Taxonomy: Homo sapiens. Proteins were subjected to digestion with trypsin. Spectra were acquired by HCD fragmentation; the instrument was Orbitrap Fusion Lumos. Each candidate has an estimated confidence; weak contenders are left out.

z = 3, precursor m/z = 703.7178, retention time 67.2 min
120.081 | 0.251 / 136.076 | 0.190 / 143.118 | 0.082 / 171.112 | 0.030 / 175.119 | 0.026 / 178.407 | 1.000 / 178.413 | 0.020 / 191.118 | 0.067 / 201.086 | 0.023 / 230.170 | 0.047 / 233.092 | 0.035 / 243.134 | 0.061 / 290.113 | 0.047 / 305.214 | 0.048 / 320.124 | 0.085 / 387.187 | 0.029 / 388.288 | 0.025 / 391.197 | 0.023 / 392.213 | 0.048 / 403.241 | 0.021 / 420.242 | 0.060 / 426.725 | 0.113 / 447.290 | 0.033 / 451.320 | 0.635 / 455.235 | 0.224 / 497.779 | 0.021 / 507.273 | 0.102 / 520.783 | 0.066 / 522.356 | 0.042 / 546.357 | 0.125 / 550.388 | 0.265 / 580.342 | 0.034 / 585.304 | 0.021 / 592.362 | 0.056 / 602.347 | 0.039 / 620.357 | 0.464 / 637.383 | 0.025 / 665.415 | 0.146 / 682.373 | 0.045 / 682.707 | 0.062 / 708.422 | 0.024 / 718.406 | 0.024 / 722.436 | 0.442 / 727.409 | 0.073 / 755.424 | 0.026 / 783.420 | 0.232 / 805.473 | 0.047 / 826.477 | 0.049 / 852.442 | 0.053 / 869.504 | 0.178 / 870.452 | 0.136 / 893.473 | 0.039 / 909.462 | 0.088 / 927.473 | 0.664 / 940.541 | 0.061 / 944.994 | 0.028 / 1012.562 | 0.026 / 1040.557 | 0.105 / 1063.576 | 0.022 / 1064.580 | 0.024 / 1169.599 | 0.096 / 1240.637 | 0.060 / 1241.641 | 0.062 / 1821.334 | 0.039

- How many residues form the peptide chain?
  Number of residues: 14.

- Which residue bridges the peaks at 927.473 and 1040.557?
  The two peaks differ by 113.084; this matches leucine or isoleucine (L/I), residue mass 113.084.

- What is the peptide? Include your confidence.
  [TMTpro]-N[Deamidated]SIYSGLEAFGDVK[TMTpro]
Confidence in the match: almost certain

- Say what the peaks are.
  y1 451.320, y2 550.388, y3 665.415, y4 722.436, y5 869.504, y6 940.541, b1 420.242, b2 507.273, b3 620.357, b4 783.420, b5 870.452, b6 927.473, b7 1040.557, b8 1169.599, b9 1240.637, b3-H2O 602.347, b5-H2O 852.442, b6-H2O 909.462, a3 592.362, a4 755.424, a7 1012.562, int. GL-CO 143.118, int. GL 171.112, int. EA 201.086, int. LE 243.134, int. FGD 320.124, int. SGLE 387.187, F immonium 120.081, Y immonium 136.076, tag ion 305.214, b9 isotope 1241.641

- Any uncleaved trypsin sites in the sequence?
  Missed sites: 0.